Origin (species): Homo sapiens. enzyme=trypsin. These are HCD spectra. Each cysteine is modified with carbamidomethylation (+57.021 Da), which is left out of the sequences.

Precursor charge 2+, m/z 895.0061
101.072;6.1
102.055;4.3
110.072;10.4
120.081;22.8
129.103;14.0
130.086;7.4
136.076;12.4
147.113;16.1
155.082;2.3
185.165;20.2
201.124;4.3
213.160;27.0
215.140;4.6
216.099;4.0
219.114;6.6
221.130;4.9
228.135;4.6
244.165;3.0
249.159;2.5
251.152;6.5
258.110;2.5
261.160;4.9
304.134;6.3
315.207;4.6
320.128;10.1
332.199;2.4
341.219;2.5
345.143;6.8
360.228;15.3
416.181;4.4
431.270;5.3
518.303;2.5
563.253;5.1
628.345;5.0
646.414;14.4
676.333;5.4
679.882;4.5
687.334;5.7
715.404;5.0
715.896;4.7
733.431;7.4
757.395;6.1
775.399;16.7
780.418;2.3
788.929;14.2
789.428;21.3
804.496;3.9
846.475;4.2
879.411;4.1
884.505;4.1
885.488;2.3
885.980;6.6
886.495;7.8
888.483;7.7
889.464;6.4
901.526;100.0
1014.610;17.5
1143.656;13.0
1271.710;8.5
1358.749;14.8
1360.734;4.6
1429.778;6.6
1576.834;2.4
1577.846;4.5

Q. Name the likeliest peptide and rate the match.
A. VLFASQEIPASPFRVK
Assignment confidence: confident
Competing matches: none

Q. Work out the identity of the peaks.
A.
101.072 immonium Q
102.055 immonium E
120.081 immonium F
129.103 y1-H2O
130.086 y1-NH3
147.113 y1
185.165 a2
213.160 b2
216.099 internal SQ
219.114 internal FA
258.110 internal QE
261.160 internal LF
332.199 internal LFA
345.143 internal SQE
360.228 b3
416.181 internal ASQE
431.270 b4
518.303 b5
628.345 b6-H2O
679.882 y12 2+
715.404 y13 2+
733.431 y6
757.395 b7-H2O
775.399 b7
780.418 y14-NH3 2+
788.929 y14 2+
789.428 y14 2+ 13C
884.505 y8-NH3
886.495 parent-NH3 2+
888.483 b8
901.526 y8
1014.610 y9
1143.656 y10
1271.710 y11
1358.749 y12
1429.778 y13
1576.834 y14
1577.846 y14 13C

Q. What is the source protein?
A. Filamin-B (FLNB, O75369), residues 823 to 838.

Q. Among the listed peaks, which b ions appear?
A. b2, b3, b4, b5, b7 and b8.